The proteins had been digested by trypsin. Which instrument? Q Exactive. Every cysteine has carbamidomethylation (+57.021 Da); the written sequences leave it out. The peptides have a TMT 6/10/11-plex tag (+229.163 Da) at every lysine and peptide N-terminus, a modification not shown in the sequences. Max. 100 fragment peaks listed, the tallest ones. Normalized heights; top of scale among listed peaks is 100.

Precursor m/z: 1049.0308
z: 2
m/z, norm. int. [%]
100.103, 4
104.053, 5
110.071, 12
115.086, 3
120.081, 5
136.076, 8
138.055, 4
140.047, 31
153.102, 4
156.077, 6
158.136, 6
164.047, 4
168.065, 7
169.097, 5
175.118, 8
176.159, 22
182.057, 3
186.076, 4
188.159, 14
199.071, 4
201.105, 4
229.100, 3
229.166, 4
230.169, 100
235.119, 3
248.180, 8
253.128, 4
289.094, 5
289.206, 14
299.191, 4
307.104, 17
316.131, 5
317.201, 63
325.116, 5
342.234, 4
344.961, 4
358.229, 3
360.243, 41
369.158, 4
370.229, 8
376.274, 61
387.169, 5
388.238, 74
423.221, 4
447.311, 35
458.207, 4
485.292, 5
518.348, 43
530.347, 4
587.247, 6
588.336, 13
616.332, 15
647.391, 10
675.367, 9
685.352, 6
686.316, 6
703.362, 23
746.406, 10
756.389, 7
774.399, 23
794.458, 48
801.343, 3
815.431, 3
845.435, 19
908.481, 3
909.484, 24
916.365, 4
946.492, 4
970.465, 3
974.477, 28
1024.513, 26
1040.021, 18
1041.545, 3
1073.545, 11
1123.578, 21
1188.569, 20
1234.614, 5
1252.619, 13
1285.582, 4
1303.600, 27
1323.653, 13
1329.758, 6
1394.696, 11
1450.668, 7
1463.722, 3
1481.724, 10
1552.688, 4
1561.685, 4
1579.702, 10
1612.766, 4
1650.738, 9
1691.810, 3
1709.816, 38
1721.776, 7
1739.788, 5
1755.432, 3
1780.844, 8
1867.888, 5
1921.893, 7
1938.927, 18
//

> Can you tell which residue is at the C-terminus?
Lysine, symbol K.

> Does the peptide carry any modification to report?
The answer is no.

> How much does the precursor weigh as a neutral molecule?
A neutral mass of 2096.047 Da follows from (m/z − 1.00728) × 2.

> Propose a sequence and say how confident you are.
SAPMSAAEVDDFEAAK
Confidence in the match: 99%

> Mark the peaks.
| m/z | ion |
|---|---|
| 230.169 | tag ion |
| 388.238 | b2 |
| 317.201 | b1 |
| 376.274 | y1 |
| 794.458 | y5 |
| 518.348 | y3 |
| 360.243 | a2 |
| 1709.816 | y14 |
| 447.311 | y2 |
| 974.477 | b8 |
| 1303.600 | b11 |
| 1024.513 | y7 |
| 909.484 | y6 |
| 703.362 | b5 |
| 774.399 | b6 |
| 1123.578 | y8 |
| 1188.569 | b10 |
| 845.435 | b7 |
| 1040.021 | precursor-H2O^2 |
| 616.332 | b4 |
| 289.206 | a1 |
| 1323.653 | y10 |
| 588.336 | a4 |
| 1252.619 | y9 |
| 1394.696 | y11 |
| 1073.545 | b9 |
| 1579.702 | b13 |
| 1481.724 | y12 |
| 647.391 | y4 |
| 746.406 | a6 |
| 675.367 | a5 |
| 1650.738 | b14 |
| 1780.844 | y15 |
| 370.229 | b2-H2O |
| 1450.668 | b12 |
| 1721.776 | b15 |
| 756.389 | b6-H2O |
| 685.352 | b5-H2O |
| 587.247 | internal PMSAAE |
| 1234.614 | y9-H2O |
| 104.053 | Imm-M |
| 485.292 | b3 |
| 316.131 | internal PMS |
| 120.081 | Imm-F |
| 387.169 | internal APMS |
| 169.097 | internal AP |
| 1612.766 | y13 |
| 201.105 | internal PM-CO |
| 1285.582 | b11-H2O |
| 458.207 | internal PMSAA |
| 1561.685 | b13-H2O |
| 1463.722 | y12-H2O |
| 229.100 | internal PM |
| 1691.810 | y14-H2O |

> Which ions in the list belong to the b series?
b1, b2, b3, b4, b5, b6, b7, b8, b9, b10, b11, b12, b13, b14 and b15.

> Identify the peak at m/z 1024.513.
m/z: 1024.513 | Ion: y7 | Description: the last 7 residues (DDFEAAK), charge 1+

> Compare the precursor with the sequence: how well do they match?
We calculate m/z 1049.0324, so the error is -1.5 ppm.